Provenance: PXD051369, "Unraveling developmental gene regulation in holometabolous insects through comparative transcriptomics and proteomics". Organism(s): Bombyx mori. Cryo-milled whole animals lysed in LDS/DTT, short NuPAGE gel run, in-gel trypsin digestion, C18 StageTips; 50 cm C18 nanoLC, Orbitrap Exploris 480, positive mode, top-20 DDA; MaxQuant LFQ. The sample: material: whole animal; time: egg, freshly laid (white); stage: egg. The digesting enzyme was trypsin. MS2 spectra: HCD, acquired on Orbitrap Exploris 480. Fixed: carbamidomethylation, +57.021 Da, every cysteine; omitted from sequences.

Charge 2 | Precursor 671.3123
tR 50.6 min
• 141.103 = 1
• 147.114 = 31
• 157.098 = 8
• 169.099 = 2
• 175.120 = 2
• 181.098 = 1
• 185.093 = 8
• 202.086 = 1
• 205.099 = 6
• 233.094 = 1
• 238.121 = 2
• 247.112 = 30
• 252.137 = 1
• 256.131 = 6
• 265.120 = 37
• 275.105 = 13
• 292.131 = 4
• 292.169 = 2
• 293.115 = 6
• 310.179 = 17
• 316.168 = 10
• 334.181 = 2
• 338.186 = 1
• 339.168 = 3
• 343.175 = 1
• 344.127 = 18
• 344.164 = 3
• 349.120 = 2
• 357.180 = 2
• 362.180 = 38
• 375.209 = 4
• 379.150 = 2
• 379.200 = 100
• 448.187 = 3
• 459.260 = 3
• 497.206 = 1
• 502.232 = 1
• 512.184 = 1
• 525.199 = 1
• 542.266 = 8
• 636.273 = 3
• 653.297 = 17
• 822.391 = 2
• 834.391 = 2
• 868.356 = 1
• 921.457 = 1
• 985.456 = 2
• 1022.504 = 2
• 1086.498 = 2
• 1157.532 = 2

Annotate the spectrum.
y2 +PM: 247.112
y3 +K: 375.209
y7: 822.391
y8 +Y: 985.456
y9 +T: 1086.498
y10 +A: 1157.532
b2 +SP: 185.093
b3 +A: 256.131
b4 +T: 357.180
b8: 868.356
y8-CH4SO: 921.457
y9-CH4SO: 1022.504
b3-H2O: 238.121
b4-H2O: 339.168
b5-H2O: 502.232
a2: 157.098

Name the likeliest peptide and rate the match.
SPATYSNM[Oxidation]VKPM
Match probability: 90%
Close rivals: n/a

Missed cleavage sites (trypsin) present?
There are none.

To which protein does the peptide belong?
Serine protease nudel (692672, A0A8R2C6P3), residues 1603 to 1614; it is shared, with other genes numbering 1.